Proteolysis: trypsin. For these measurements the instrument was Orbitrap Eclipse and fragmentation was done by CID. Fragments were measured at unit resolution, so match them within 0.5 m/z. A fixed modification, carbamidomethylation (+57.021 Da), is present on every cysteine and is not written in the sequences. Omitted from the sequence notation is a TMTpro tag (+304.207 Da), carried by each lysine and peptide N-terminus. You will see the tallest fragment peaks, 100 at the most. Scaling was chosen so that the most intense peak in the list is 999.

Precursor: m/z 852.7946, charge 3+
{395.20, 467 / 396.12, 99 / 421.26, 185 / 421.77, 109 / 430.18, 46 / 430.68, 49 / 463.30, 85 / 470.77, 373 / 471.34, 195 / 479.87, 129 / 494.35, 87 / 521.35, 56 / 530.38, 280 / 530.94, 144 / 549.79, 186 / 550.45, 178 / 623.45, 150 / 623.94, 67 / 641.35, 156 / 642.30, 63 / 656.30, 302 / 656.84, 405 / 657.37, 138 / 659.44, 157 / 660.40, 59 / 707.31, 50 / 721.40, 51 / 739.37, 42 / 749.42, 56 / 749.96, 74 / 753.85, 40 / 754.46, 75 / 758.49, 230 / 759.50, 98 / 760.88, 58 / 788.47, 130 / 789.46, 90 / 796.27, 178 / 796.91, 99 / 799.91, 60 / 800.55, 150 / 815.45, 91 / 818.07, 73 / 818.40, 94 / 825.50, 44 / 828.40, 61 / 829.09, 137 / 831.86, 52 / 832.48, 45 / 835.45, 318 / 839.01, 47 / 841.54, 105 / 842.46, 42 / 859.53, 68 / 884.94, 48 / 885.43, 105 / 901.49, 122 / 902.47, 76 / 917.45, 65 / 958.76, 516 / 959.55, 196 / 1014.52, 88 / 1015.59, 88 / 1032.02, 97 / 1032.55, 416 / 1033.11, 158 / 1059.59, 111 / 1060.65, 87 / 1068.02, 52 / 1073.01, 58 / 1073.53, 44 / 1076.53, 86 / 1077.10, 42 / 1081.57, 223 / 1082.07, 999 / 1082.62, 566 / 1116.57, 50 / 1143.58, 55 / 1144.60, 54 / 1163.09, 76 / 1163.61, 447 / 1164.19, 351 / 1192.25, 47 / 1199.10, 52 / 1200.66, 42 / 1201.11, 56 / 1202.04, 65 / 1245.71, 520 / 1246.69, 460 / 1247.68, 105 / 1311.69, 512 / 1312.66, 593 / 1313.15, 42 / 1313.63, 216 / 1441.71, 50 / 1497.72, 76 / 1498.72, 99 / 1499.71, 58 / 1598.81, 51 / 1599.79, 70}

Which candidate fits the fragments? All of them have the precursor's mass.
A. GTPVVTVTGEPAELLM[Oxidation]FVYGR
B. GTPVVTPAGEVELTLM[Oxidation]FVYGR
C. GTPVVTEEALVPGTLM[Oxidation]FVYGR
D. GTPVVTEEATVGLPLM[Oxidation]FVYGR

Option A.

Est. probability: 99%
Annotation: y3 = 395.20, y3 isotope = 396.12, b2 = 463.30, b7²⁺ = 479.87, y4 = 494.35, b8²⁺ = 530.38, b10²⁺ = 623.45, y5 = 641.35, y5 isotope = 642.30, y11²⁺ = 656.84, b4 = 659.44, b4 isotope = 660.40, b12²⁺ = 707.31, y13²⁺ = 749.42, b5 = 758.49, b5 isotope = 759.50, y6 = 788.47, y14²⁺ = 799.91, b14²⁺ = 828.40, b6-H2O = 841.54, b6-H2O isotope = 842.46, b6 = 859.53, b15²⁺ = 885.43, y7 = 901.49, y7 isotope = 902.47, b16²⁺ = 958.76, y8 = 1014.52, b17²⁺ = 1032.55, b8 = 1059.59, b8 isotope = 1060.65, b18²⁺ = 1082.07, b9 = 1116.57, y9 = 1143.58, b19²⁺ = 1163.61, b10 = 1245.71, b10 isotope = 1246.69, y11 = 1311.69, y13 = 1497.72, y14 = 1598.81